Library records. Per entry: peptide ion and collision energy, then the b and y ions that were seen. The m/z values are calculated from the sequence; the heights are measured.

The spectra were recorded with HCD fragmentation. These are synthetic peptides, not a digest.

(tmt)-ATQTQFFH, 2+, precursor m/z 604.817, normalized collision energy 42
156.0768 100 y1+
301.2073 13 b1+
303.1452 14 y2+
402.2550 16 b2+
450.2136 2 y3+
530.3136 31 b3+
631.3613 27 b4+
759.4199 41 b5+
906.4882 8 b6+
1053.5566 1 b7+

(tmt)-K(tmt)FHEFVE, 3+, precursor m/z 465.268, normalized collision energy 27
148.0604 20 y1+
247.1288 14 y2+
367.7519 2 b2++
436.2813 27 b3++
500.8026 100 b4++
574.3369 89 b5++
623.8711 19 b6++

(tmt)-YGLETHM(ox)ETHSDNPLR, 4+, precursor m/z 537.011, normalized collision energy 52
175.1190 64 y1+
193.1315 3 y3++
288.2030 11 y2+
385.2558 35 y3+
393.2336 40 b1+
419.7119 4 y7++
450.2550 100 b2+
465.7478 7 b6++
499.2987 47 y4+
563.3391 53 b3+
614.3256 11 y5+
692.3817 55 b4+
701.3577 26 y6+
793.4293 29 b5+
838.4166 5 y7+
930.4882 2 b6+
939.4643 3 y8+
1068.5068 2 y9+

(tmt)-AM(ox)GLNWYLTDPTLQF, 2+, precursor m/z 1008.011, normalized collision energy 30
166.0863 10 y1+
294.1448 46 y2+
301.2073 6 b1+
407.2289 11 y3+
448.2427 8 b2+
505.2642 5 b3+
508.2766 1 y4+
605.3293 68 y5+
618.3483 24 b4+
720.3563 5 y6+
732.3912 54 b5+
918.4705 80 b6+
934.4880 3 y8+
1081.5338 79 b7+
1194.6179 61 b8+
1295.6655 35 b9+
1410.6925 100 b10+
1608.7930 6 b12+
1721.8770 3 b13+

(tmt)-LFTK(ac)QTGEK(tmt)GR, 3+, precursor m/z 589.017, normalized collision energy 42
175.1190 59 y1+
232.1404 15 y2+
295.2028 24 y3++
343.2543 100 b1+
359.7241 4 y4++
388.2348 10 y5++
438.7587 11 y6++
490.3227 64 b2+
502.7880 11 y7++
587.8407 15 y8++
591.3704 48 b3+
638.3646 24 y9++
711.8987 53 y10++
761.4759 32 b4+
775.4623 22 y5+
876.5101 26 y6+
889.5345 12 b5+
1004.5686 18 y7+
1174.6742 11 y8+
1176.6462 9 b8+
1275.7218 11 y9+
1422.7903 7 y10+

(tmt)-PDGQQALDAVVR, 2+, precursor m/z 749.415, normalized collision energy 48
175.1190 100 y1+
274.1874 14 y2+
327.2230 2 b1+
373.2558 5 y3+
442.2499 63 b2+
444.2929 56 y4+
499.2714 32 b3+
500.2827 3 y9++
559.3198 3 y5+
627.3300 52 b4+
672.4039 2 y6+
743.4410 2 y7+
755.3885 34 b5+
826.4257 15 b6+
939.5097 2 b7+
1054.5366 11 b8+
1056.5796 7 y10+

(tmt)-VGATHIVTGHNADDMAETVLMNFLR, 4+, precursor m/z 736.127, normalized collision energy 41
175.1190 57 y1+
288.2030 6 y2+
329.2386 19 b1+
348.2055 70 b5++
386.2601 4 b2+
404.7476 30 b6++
435.2714 6 y3+
439.5806 23 b11+++
454.2818 13 b7++
457.2972 19 b3+
463.2596 6 b12+++
501.6020 9 b13+++
533.3163 9 b9++
539.9443 89 b14+++
549.3143 30 y4+
558.3448 74 b4+
601.8458 17 b10++
658.8672 26 b11++
680.3549 68 y5+
694.3858 13 b12++
695.4038 49 b5+
751.8993 15 b13++
793.4389 89 y6+
808.4879 32 b6+
809.4128 100 b14++
874.9330 26 b15++
892.5073 26 y7+
907.5563 23 b7+
910.4515 11 b16++
993.5550 21 y8+
1008.6039 13 b8+
1065.6254 11 b9+
1122.5975 15 y9+

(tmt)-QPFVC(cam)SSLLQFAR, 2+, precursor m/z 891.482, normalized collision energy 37
175.1190 20 y1+
246.1561 3 y2+
358.2288 98 b1+
393.2245 5 y3+
455.2816 4 b2+
521.2831 5 y4+
602.3500 12 b3+
634.3671 5 y5+
701.4184 14 b4+
712.8714 2 y12++
747.4512 4 y6+
834.4832 7 y7+
861.4490 5 b5+
921.5153 11 y8+
948.4811 3 b6+
1035.5131 9 b7+
1081.5459 24 y9+
1148.5972 7 b8+
1180.6143 16 y10+
1261.6812 6 b9+
1327.6827 10 y11+
1389.7397 3 b10+
1424.7355 100 y12+
1536.8082 2 b11+
1607.8453 4 b12+

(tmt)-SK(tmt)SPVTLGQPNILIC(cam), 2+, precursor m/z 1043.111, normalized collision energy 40
179.0485 28 y1+
292.1326 11 y2+
317.2022 4 b1+
405.2166 1 y3+
586.3762 32 b7++
614.8869 50 b8++
674.4601 15 b2+
678.9162 100 b9++
727.4426 2 b10++
761.4922 22 b3+
784.4641 25 b11++
841.0061 3 b12++
858.5449 2 b4+
957.6133 15 b5+
1058.6610 14 b6+
1171.7451 10 b7+
1228.7666 12 b8+
1356.8251 15 b9+

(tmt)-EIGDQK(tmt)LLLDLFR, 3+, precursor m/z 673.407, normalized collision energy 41
175.1190 59 y1+
322.1874 6 y2+
359.2128 37 b1+
435.2714 91 y3+
472.2969 21 b2+
529.3184 8 b3+
550.2984 8 y4+
565.3345 32 b6++
621.8765 32 b7++
644.3453 61 b4+
663.3824 14 y5+
678.4186 28 b8++
687.9371 45 y9++
734.9606 12 b9++
772.4039 9 b5+
773.9614 11 y11++
776.4665 11 y6+
792.4741 100 b10++
830.5034 15 y12++
849.0161 6 b11++
889.5505 17 y7+
922.5503 14 b12++

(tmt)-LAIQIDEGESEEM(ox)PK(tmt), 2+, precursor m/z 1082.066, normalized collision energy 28
343.2543 39 b1+
376.2757 7 y1+
414.2914 48 b2+
473.3285 100 y2+
527.3754 59 b3+
620.3639 21 y3+
655.4340 55 b4+
749.4065 12 y4+
768.5181 34 b5+
878.4491 4 y5+
883.5450 65 b6+
910.9429 2 y14++
965.4811 18 y6+
1012.5876 30 b7+
1069.6091 6 b8+
1094.5237 5 y7+
1151.5452 20 y8+
1198.6517 20 b9+
1280.5878 29 y9+
1285.6837 7 b10+
1395.6147 19 y10+
1414.7263 10 b11+
1508.6987 9 y11+
1543.7689 16 b12+
1636.7573 6 y12+
1690.8043 11 b13+
1820.8785 3 y14+

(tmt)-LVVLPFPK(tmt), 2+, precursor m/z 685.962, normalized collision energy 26
343.2543 26 b1+
376.2757 2 y1+
442.3227 34 b2+
473.3285 41 y2+
541.3911 43 b3+
620.3969 3 y3+
654.4752 87 b4+
717.4497 100 y4+
751.5280 2 b5+
830.5338 29 y5+
898.5963 16 b6+
929.6022 22 y6+
1028.6705 17 y7+

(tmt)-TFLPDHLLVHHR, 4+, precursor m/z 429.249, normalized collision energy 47
156.5926 2 y2++
175.1190 46 y1+
225.1220 4 y3++
274.6562 1 y4++
312.1779 23 y2+
331.2179 100 b1+
449.2368 15 y3+
470.7581 3 b6++
478.2863 45 b2+
548.3052 12 y4+
591.3704 11 b3+
661.3893 14 y5+
774.4733 8 y6+
803.4501 8 b5+
911.5322 1 y7+